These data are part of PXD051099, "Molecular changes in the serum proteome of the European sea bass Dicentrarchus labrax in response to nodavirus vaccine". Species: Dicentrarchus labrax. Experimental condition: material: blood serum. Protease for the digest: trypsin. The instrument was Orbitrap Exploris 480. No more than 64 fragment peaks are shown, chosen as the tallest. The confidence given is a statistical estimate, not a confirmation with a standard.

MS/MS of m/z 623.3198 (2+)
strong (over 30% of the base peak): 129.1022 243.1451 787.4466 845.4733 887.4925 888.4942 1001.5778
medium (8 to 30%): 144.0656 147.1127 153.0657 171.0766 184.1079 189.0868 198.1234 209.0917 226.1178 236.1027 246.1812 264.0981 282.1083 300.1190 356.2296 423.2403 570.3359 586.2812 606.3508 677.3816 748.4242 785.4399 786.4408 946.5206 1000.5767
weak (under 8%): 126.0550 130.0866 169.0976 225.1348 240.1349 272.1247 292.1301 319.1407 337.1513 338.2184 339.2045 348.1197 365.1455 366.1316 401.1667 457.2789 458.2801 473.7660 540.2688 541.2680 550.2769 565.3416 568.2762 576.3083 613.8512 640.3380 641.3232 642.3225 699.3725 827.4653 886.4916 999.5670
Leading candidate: (ac)-EQTPAASSTAIK - 0.75
Measured neutral mass: 1244.625 Da
Interpreted peaks:
147.11 → y1
606.35 → y6
677.38 → y7
748.42 → y8
845.47 → y9
423.24 → y9++
946.52 → y10
473.77 → y10++
300.12 → b2
401.17 → b3
129.10 → y1-H2O
130.09 → y1-NH3
827.47 → y9-H2O
282.11 → b2-H2O
144.07 → a1
272.12 → a2
240.13 → int(PAA)